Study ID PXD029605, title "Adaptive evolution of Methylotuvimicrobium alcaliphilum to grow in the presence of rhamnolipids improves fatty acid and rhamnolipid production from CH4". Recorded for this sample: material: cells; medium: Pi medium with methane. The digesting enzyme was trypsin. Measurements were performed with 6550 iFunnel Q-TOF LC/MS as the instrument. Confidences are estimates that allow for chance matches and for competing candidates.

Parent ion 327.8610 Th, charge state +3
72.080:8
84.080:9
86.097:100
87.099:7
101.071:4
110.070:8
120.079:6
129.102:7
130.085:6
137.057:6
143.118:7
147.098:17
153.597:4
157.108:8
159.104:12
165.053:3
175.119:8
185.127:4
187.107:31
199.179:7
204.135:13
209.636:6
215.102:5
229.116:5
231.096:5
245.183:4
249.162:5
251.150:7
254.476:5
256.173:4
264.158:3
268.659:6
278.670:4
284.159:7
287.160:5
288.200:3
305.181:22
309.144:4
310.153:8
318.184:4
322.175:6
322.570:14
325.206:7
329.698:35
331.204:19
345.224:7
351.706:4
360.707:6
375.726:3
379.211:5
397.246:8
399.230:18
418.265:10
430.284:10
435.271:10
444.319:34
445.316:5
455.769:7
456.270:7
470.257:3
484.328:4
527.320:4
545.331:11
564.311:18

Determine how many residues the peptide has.
The peptide has 9 residues.

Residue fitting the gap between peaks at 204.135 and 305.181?
A residue mass of 101.048, that of threonine (T), matches the observed gap of 101.046.

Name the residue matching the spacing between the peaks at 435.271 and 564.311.
The gap comes to 129.040. The residue that fits is glutamate (E), residue mass 129.043.

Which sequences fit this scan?
- ALHIEITGK | 99%

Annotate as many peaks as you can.
86.097 (imm L/I), 187.107 (y2-NH3), 305.181 (y3), 564.311 (b5), 399.230 (y7++), 204.135 (y2), 418.265 (y4), 435.271 (b4), 84.080 (imm K-NH3), 110.070 (imm H), 456.270 (y8++ isotope), 455.769 (y8++), 129.102 (y1-H2O), 87.099 (imm L/I isotope), 209.636 (y4++), 130.085 (y1-NH3), 185.127 (b2)